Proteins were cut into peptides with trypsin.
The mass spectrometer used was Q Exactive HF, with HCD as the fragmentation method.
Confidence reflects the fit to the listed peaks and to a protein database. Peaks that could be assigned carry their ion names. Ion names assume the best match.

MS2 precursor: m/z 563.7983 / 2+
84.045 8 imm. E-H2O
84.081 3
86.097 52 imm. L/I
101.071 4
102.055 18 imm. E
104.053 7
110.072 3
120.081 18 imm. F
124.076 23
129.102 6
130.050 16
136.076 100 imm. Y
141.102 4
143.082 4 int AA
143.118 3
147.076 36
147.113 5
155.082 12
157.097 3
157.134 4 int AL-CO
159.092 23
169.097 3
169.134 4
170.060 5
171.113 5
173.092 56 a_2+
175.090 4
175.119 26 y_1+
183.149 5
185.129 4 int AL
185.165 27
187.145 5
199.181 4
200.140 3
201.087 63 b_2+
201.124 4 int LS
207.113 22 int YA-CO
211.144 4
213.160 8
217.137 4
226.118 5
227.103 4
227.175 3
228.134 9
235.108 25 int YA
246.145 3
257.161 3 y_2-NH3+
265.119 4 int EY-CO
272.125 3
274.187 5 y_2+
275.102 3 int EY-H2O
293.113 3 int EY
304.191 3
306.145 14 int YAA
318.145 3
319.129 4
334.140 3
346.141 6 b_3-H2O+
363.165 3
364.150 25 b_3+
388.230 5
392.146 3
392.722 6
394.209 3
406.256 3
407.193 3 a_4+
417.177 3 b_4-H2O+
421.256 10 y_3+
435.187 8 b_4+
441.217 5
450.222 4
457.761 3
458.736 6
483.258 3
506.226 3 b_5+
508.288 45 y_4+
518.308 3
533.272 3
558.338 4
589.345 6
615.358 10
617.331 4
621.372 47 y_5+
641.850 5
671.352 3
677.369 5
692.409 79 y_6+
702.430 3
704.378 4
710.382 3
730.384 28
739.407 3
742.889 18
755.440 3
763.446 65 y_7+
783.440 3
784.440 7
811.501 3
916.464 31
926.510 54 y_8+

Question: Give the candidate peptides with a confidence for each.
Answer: AEYAALSFVR, 99%

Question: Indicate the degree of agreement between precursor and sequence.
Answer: Error in ppm: +0.2 (calculated m/z 563.7982).